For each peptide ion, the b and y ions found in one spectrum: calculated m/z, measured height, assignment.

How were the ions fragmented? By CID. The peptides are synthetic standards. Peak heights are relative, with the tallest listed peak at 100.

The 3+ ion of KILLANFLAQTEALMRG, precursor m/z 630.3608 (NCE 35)
178.139 1 b3²⁺
182.094 1 y3²⁺
232.140 11 y2
234.681 1 b4²⁺
238.636 1 y4²⁺
242.186 1 b2
270.199 1 b5²⁺
274.155 1 y5²⁺
327.221 1 b6²⁺
338.676 1 y6²⁺
355.270 4 b3
363.181 41 y3
453.229 6 y8²⁺
457.297 10 b8²⁺
468.354 12 b4
476.265 41 y4
488.748 3 y9²⁺
492.816 14 b9²⁺
539.392 14 b5
545.290 4 y10²⁺
547.302 63 y5
556.845 24 b10²⁺
607.369 26 b11²⁺
618.824 100 y11²⁺
653.434 9 b6
671.890 35 b12²⁺
676.345 48 y6
707.409 65 b13²⁺
711.364 5 y13²⁺
763.951 33 b14²⁺
767.906 3 y14²⁺
777.392 34 y7
800.503 22 b7
824.448 4 y15²⁺
829.471 59 b15²⁺
880.990 2 y16²⁺
905.451 14 y8
907.521 3 b16²⁺
913.587 23 b8
976.488 11 y9
984.624 23 b9
1089.572 1 y10
1112.683 10 b10
1213.730 2 b11
1236.641 1 y11
1342.773 1 b12
1413.810 1 b13
1421.721 1 y13
1526.894 1 b14

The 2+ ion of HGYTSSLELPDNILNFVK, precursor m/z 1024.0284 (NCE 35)
358.151 4 b3
393.250 3 y3
459.199 2 b4
507.293 9 y4
530.295 1 y9²⁺
546.231 1 b5
586.837 1 y10²⁺
620.377 9 y5
633.263 5 b6
651.359 1 y11²⁺
657.802 2 b12²⁺
714.344 6 b13²⁺
733.461 4 y6
746.347 20 b7
751.417 1 y13²⁺
770.886 2 b14²⁺
827.907 1 b15²⁺
845.457 3 y15²⁺
847.504 30 y7
875.389 41 b8
901.441 26 b16²⁺
926.988 7 y16²⁺
950.976 5 b17²⁺
955.499 9 y17²⁺
962.531 8 y8
988.473 100 b9
1059.583 95 y9
1085.526 3 b10
1172.667 51 y10
1200.553 21 b11
1301.710 36 y11
1314.596 2 b12
1414.794 10 y12
1427.680 13 b13
1501.826 14 y13
1540.764 10 b14
1588.858 11 y14
1654.807 5 b15
1689.906 21 y15
1801.875 7 b16
1852.969 14 y16
1900.944 1 b17
1909.991 2 y17

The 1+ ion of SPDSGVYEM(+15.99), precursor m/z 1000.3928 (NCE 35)
295.096 2 y2
300.119 4 b3
387.151 2 b4
444.173 5 b5
458.159 32 y3
543.241 51 b6
557.228 7 y4
614.249 9 y5
701.281 21 y6
706.304 44 b7
816.308 9 y7
835.347 100 b8
913.361 5 y8

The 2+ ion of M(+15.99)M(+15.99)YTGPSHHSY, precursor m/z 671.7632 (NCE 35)
269.113 11 y2
295.078 37 b2
364.162 1 y6²⁺
406.172 21 y3
443.196 4 y8²⁺
458.141 24 b3
469.181 3 b8²⁺
524.728 16 y9²⁺
537.710 49 b9²⁺
543.231 13 y4
559.189 46 b4
581.226 91 b10²⁺
598.245 14 y10²⁺
616.211 20 b5
713.263 1 b6
727.316 43 y6
784.337 100 y7
800.295 3 b7
885.385 84 y8
937.354 18 b8
1048.448 64 y9
1074.413 11 b9
1161.445 1 b10
1195.484 2 y10

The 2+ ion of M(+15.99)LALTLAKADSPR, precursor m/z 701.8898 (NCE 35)
261.127 29 b2
272.172 8 y2
332.164 32 b3
337.185 5 y6²⁺
359.204 87 y3
429.246 3 y8²⁺
429.760 3 b8²⁺
445.248 11 b4
465.278 4 b9²⁺
474.231 19 y4
522.792 2 b10²⁺
536.311 12 y10²⁺
545.268 64 y5
546.296 27 b5
566.308 1 b11²⁺
571.830 33 y11²⁺
614.834 3 b12²⁺
628.372 10 y12²⁺
659.380 16 b6
673.363 100 y6
730.417 9 b7
744.400 74 y7
857.484 55 y8
858.512 25 b8
929.549 11 b9
958.532 79 y9
1044.576 62 b10
1071.616 46 y10
1131.608 5 b11
1142.653 29 y11
1228.661 3 b12
1255.737 4 y12

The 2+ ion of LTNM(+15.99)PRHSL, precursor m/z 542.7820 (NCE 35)
215.139 4 b2
219.134 5 y2
329.182 3 b3
356.193 4 y3
433.719 14 b7²⁺
435.716 29 y7²⁺
476.217 22 b4
477.235 72 b8²⁺
486.240 100 y8²⁺
512.294 10 y4
573.270 1 b5
609.347 37 y5
729.371 4 b6
756.382 8 y6
866.430 8 b7
870.425 11 y7
953.462 1 b8
971.473 2 y8

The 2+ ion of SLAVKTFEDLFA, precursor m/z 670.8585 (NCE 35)
201.123 3 b2
237.123 20 y2
272.160 6 b3
350.207 2 y3
371.229 10 b4
374.224 1 b7²⁺
465.234 7 y4
496.258 2 b9²⁺
499.324 9 b5
535.282 3 y9²⁺
552.800 27 b10²⁺
570.800 7 y10²⁺
594.277 9 y5
600.372 7 b6
626.335 100 b11²⁺
741.345 4 y6
747.440 9 b7
842.393 7 y7
876.483 17 b8
970.488 13 y8
991.509 9 b9
1069.556 5 y9
1104.594 78 b10
1140.594 9 y10
1251.662 1 b11
1253.678 1 y11